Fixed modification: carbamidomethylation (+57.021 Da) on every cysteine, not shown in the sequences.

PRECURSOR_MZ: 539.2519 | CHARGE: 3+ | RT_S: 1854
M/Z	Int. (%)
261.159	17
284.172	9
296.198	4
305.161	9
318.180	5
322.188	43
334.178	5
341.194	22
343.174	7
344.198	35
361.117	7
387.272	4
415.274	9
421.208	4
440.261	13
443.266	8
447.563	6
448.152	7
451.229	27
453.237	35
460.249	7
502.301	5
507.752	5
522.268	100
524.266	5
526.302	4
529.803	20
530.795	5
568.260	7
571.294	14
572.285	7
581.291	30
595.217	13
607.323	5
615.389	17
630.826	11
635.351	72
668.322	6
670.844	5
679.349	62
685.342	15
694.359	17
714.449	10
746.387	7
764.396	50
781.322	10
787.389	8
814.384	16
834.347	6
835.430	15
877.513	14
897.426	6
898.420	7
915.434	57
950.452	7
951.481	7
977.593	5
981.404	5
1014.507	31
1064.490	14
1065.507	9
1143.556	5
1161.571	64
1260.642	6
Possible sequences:
- SVFSMNDAEIAEFR - secure
PTMs: none; Matched intensity: 37%; Bonds covered: 10 of 13; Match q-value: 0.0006; Observed mass: 1614.734 Da
Peak identities:
322.188,y_2
451.229,y_3
522.268,y_4
635.351,y_5
318.180,y_5++
764.396,y_6
835.430,y_7
950.452,y_8
1064.490,y_9
334.178,b_3
421.208,b_4
781.322,b_7
981.404,b_9
305.161,y_2-NH3
746.387,y_6-H2O
834.347,b_8-H2O
361.117,int MND
448.152,int SMND
Further peaks fit a co-eluting peptide: FIPVFVTENMVGHK/3 at m/z 539.95, with b_2 261.159, y_2 284.172, y_3 341.194, y_4 440.261, y_6 685.342, y_7 814.384, y_8 915.434, y_9 1014.507, y_10 1161.571, y_11 1260.642

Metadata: The sample was taken from Myxococcus xanthus DK 1622. The sample: strain: DK1622 background; material: cells. The protein sample was treated with trypsin for digestion. Which instrument and fragmentation? Orbitrap Exploris 480 and HCD.